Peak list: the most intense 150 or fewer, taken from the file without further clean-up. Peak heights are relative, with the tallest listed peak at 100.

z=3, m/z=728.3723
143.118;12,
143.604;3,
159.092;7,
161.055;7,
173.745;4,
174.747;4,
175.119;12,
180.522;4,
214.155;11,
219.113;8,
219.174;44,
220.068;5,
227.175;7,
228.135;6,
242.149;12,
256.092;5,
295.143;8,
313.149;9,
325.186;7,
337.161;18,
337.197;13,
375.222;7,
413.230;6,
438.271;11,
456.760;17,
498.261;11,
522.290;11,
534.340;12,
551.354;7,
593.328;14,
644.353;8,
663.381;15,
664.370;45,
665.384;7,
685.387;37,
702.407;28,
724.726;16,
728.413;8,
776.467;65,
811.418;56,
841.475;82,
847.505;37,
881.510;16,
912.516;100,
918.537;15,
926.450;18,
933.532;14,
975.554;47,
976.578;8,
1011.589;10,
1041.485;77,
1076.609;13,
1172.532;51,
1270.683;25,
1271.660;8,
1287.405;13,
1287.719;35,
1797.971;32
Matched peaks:
375.222 y3
522.290 y4
593.328 y5
664.370 y6
926.450 y8
1041.485 y9
1172.532 y10
841.475 b7
912.516 b8
456.760 b8^2+
1011.589 b9
143.118 Imm-K(ac)
Best match: ATKEQLK[Acetyl]AVMDDFAAFVEK, probability 0.70 or ATK[Acetyl]EQLKAVMDDFAAFVEK, probability 0.15
The fragments leave the site open.
Protein's organism: Homo sapiens

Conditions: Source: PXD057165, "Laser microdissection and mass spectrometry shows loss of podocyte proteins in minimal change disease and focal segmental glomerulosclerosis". This sample is of Homo sapiens origin. Observational proteomic study comparing podocyte proteins in laser-microdissected glomeruli from kidney biopsies of adults with minimal change disease and primary focal segmental glomerulosclerosis against membranous nephropathy (proteinuric control) and time-zero kidney transplant biopsies (nonproteinuric control). Each case was processed and analysed separately by label-free LC-MS/MS. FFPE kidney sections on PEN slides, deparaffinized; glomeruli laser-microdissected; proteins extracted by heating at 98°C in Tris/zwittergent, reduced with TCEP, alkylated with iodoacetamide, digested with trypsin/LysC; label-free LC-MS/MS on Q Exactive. The sample: material: kidney glomeruli (laser-microdissected, FFPE biopsy); clinical group: membranous nephropathy. The protein sample was treated with trypsin for digestion. Mass spectrometer used: Q Exactive.